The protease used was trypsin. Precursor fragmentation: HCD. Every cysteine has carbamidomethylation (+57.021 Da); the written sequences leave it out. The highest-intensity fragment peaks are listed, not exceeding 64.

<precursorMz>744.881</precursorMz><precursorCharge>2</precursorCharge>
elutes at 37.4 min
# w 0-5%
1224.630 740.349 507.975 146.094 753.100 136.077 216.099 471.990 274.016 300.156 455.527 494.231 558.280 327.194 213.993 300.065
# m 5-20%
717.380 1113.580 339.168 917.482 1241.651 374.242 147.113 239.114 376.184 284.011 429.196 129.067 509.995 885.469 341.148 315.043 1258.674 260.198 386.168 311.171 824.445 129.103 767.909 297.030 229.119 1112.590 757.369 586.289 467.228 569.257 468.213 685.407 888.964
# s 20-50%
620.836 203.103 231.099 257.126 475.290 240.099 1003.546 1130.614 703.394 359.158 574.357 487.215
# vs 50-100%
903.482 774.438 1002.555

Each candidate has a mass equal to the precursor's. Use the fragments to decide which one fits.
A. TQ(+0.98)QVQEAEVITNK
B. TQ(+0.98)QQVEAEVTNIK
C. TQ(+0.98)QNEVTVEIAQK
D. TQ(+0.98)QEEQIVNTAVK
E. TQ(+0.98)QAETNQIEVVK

The answer is B, TQ(+0.98)QQVEAEVTNIK. Matched b and y ions per candidate: 11 for A, 15 for B, 5 for C, 5 for D and 5 for E.

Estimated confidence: near certain
Peak annotations: {"129.103": "y1-H2O", "147.113": "y1", "203.103": "a2", "216.099": "internal-TN", "229.119": "internal-VE", "231.099": "b2", "257.126": "internal-QQ", "260.198": "y2", "300.156": "internal-VEA", "341.148": "b3-H2O", "359.158": "b3", "374.242": "y3", "386.168": "internal-Q(+0.98)QQ", "429.196": "internal-VEAE", "475.290": "y4", "487.215": "b4", "569.257": "b5-NH3", "574.357": "y5", "586.289": "b5", "620.836": "y11-H2O++", "703.394": "y6", "774.438": "y7", "885.469": "y8-H2O", "903.482": "y8", "1002.555": "y9", "1112.590": "y10-H2O", "1113.580": "y10-NH3", "1130.614": "y10", "1241.651": "y11-NH3", "1258.674": "y11"}